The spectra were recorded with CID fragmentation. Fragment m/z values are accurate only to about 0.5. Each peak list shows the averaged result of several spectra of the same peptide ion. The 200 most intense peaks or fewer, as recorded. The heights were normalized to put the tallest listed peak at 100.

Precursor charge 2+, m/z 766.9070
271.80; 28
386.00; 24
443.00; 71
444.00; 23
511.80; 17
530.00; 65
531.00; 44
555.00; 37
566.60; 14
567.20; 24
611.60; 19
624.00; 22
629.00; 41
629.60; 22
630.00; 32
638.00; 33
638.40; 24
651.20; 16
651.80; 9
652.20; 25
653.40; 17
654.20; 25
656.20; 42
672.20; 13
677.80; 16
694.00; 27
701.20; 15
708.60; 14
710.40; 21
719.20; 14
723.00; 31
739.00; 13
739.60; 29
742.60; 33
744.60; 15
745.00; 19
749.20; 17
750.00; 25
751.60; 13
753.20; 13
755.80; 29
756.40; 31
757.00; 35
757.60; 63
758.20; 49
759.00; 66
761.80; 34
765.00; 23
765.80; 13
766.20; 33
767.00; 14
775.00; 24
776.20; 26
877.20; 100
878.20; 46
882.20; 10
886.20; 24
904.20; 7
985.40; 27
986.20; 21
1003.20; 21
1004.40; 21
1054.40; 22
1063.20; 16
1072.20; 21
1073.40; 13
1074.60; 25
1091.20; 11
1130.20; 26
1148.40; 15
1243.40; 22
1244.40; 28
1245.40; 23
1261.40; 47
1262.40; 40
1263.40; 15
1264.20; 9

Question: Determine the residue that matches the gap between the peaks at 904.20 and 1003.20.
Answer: A residue mass of 99.07, that of valine (V), matches the observed gap of 99.00.

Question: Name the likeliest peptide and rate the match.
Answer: VGEIASVTFVSGNPR (99%)

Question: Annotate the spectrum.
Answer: 877.20 y8, 443.00 y4, 530.00 y5, 757.60 parent-H2O(2+), 1261.40 b13, 878.20 y8 M+1, 656.20 b7, 629.00 y6, 1262.40 b13 M+1, 1244.40 b13-NH3, 271.80 y2, 985.40 b10-H2O, 776.20 y7, 886.20 b9-H2O, 386.00 y3, 1245.40 b13-NH3 M+1, 444.00 y4 M+1, 1243.40 b13-H2O, 1003.20 b10, 1063.20 y10, 904.20 b9

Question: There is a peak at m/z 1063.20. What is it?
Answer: It is y10 at m/z 1063.20: the last 10 residues (SVTFVSGNPR), charge 1+.